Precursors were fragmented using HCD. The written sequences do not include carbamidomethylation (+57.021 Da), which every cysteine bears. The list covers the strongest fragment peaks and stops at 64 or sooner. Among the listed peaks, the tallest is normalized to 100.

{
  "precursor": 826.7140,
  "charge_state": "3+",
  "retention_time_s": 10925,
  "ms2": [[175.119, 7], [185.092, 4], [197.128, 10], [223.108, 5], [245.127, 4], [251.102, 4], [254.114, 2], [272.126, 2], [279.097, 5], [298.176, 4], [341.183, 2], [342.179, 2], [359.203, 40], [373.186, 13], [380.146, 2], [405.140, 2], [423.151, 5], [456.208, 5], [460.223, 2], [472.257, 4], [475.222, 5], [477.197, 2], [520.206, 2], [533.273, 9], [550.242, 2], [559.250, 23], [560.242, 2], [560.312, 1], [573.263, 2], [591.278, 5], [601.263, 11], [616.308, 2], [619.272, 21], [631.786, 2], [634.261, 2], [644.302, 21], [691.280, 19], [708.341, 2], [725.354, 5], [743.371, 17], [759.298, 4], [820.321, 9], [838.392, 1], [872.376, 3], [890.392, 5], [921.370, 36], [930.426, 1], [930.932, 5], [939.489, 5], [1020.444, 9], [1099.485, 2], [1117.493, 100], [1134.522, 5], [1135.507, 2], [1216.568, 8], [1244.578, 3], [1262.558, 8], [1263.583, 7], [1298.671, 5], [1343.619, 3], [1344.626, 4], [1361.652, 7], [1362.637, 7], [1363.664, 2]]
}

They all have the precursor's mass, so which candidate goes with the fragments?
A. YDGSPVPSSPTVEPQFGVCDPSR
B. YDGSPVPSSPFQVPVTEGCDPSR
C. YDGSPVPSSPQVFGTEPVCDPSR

YDGSPVPSSPFQVPVTEGCDPSR (B).

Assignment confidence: 99%
What each peak is: 175.119 y1; 185.092 int. SP; 197.128 int. PV; 245.127 y2-17; 251.102 a2; 254.114 int. PSS-18; 272.126 int. PSS; 279.097 b2; 298.176 int. PVT; 341.183 int. GSPV; 342.179 y3-17; 359.203 y3; 373.186 int. PFQ; 405.140 b4-18; 423.151 b4; 472.257 int. PFQV; 520.206 b5; 550.242 y10-18(2+); 559.250 y10(2+); 591.278 a6; 601.263 b6-18; 619.272 b6; 634.261 y5; 644.302 int. PSSPFQ; 691.280 y6; 820.321 y7; 838.392 y15(2+); 872.376 b9-18; 890.392 b9; 921.370 y8; 930.426 y17(2+); 1020.444 y9; 1099.485 y10-18; 1117.493 y10; 1134.522 b11; 1216.568 y11; 1244.578 b12-18; 1262.558 b12; 1343.619 b13-18; 1344.626 y12; 1361.652 b13